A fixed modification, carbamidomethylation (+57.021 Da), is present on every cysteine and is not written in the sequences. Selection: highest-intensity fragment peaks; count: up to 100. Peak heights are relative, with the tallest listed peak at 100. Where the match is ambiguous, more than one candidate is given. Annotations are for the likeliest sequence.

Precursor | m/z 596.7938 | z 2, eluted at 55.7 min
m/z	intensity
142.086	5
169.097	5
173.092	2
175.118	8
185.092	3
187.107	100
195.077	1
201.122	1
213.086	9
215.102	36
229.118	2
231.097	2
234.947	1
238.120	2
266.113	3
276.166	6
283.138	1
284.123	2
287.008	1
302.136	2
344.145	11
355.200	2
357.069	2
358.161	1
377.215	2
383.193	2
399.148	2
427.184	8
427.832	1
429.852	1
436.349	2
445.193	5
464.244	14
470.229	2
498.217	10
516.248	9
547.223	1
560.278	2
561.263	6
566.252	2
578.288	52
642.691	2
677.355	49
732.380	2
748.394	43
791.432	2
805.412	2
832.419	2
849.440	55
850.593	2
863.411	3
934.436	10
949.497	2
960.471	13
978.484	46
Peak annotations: 175.118 -> y1 +R, 276.166 -> y2 +T, 377.215 -> y3 +T, 464.244 -> y4 +S, 578.288 -> y5 +N, 677.355 -> y6 +V, 748.394 -> y7 +A, 849.440 -> y8 +T, 978.484 -> y9 +E, 215.102 -> b2 +DV, 344.145 -> b3 +E, 445.193 -> b4 +T, 560.278 -> y5-H2O, 561.263 -> y5-NH3, 832.419 -> y8-NH3, 960.471 -> y9-H2O, 427.184 -> b4-H2O, 498.217 -> b5-H2O, 187.107 -> a2, 173.092 -> internal TA, 201.122 -> internal VE-CO, 213.086 -> internal ET-H2O, 229.118 -> internal VE, 231.097 -> internal ET, 284.123 -> internal ETA-H2O, 302.136 -> internal ETA
Candidate peptides:
- DVETAVNSTTR | very high
PTMs: none; Calculated monoisotopic mass: 1191.5731 Da; Precursor error: -0.1 ppm; Matched intensity: 87%; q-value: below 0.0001

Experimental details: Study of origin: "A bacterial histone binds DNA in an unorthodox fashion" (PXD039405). enzyme=trypsin. Method used for fragmentation: HCD.